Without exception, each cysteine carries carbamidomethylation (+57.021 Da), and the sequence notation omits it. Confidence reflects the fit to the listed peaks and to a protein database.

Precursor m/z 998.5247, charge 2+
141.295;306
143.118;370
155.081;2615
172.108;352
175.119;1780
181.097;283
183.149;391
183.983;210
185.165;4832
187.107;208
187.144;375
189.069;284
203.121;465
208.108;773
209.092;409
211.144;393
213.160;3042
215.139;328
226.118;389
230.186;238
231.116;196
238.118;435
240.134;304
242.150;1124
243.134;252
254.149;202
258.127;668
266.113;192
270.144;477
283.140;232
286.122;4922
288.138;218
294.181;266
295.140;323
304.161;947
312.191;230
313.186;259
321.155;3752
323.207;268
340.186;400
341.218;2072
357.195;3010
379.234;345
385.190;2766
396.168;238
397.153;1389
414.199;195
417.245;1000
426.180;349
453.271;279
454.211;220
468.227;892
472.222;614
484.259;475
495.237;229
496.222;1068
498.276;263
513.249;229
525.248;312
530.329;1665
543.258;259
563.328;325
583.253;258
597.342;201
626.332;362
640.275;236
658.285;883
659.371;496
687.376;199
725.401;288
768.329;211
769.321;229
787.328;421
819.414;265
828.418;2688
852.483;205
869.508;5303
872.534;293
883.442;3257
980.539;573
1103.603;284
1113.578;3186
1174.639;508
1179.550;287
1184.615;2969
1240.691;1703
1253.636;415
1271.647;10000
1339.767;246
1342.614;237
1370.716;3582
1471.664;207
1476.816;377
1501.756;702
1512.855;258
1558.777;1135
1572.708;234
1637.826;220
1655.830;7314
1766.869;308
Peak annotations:
155.081 PG internal
175.119 y1
183.149 PL-CO internal
185.165 a2
187.107 VS internal
189.069 GM internal
203.121 MV-CO internal
211.144 PL internal
213.160 b2
215.139 LE-CO internal
226.118 QP internal
231.116 MV internal
242.150 IQ internal
243.134 LE internal
283.140 QPG internal
286.122 PGM internal
288.138 GMV internal
304.161 y2
323.207 b3-H2O
340.186 EPL internal
341.218 b3
385.190 PGMV internal
417.245 y3
453.271 PLEL internal
472.222 PGMVS internal
530.329 y4
543.258 PGMVSA internal
626.332 b6
659.371 y5
725.401 b7
819.414 y15-H2O++
828.418 y15++
852.483 y7-NH3
869.508 y7
883.442 y16-H2O++
980.539 y8-H2O
1113.578 y9
1184.615 y10
1253.636 y11-H2O
1271.647 y11
1370.716 y12
1501.756 y13
1558.777 y14
1637.826 y15-H2O
1655.830 y15
1766.869 y16-NH3
Candidate sequences:
1. VIQPGMVSADEPLELIER (99%)
PTMs: none | Elemental formula: C87H146N22O29S | Error: +0.1 ppm | Matched intensity: 73% | Cleavages seen: 14 of 17 | Protein match: MOSC domain-containing protein (VSAL_I1485, B6EL70) | Position in protein: 148-165 | Taxon: Aliivibrio salmonicida

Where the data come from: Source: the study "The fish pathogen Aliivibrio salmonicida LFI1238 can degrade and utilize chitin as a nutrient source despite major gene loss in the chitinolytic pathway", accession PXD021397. Sample from Aliivibrio salmonicida LFI1238. Conditions of this sample: strain: LFI1238; medium: minimal medium with 1% beta-chitin as sole carbon source; time: mid-exponential phase. Proteins were cut into peptides with trypsin. Fragmentation by HCD; spectra measured on Q Exactive.